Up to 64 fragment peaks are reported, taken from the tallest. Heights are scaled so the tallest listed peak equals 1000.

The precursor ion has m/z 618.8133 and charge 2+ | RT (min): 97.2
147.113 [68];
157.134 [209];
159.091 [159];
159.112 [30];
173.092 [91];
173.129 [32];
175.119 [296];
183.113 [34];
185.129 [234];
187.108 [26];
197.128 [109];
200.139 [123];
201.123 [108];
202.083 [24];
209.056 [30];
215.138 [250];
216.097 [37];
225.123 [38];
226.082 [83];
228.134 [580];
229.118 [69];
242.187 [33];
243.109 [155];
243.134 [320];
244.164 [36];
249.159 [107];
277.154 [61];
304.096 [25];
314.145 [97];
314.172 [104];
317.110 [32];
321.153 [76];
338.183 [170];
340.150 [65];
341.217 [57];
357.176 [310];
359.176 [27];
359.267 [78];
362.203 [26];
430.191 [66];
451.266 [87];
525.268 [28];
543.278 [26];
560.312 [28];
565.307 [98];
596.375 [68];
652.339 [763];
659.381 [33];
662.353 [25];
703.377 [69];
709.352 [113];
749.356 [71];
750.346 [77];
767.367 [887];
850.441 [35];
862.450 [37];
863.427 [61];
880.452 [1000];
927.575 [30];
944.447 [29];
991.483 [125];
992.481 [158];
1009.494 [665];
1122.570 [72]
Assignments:
- 175.119: y1+ +R
- 338.183: y2+ +Y
- 451.266: y3+ +L
- 565.307: y4+ +N
- 652.339: y5+ +S
- 767.367: y6+ +D
- 880.452: y7+ +L
- 1009.494: y8+ +E
- 1122.570: y9+ +L
- 228.134: b2+ +[Carbamyl]-AL
- 357.176: b3+ +E
- 321.153: y2-NH3+
- 749.356: y6-H2O+
- 750.346: y6-NH3+
- 863.427: y7-NH3+
- 991.483: y8-H2O+
- 200.139: a2+
- 201.123: int(LD-CO)
- 202.083: int(SN)
- 215.138: int(LE-CO)
- 225.123: int(LE-H2O)
- 229.118: int(LD)
- 243.134: int(LE)
- 249.159: int(LY-CO)
- 277.154: int(LY)
- 317.110: int(DSN)
- 430.191: int(LDSN)
Candidates:
  [Carbamyl]-ALELDSNLYR - 0.80
Observed mass: 1235.612 Da

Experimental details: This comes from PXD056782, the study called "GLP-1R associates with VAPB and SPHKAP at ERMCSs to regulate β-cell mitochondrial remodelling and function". The sample originates from Rattus norvegicus. Recorded for this sample: material: beta cell line (insulinoma cells); extract: anti-FLAG co-immunoprecipitate, on-bead tryptic digest. The protease here was trypsin. Measured on Q Exactive (HCD).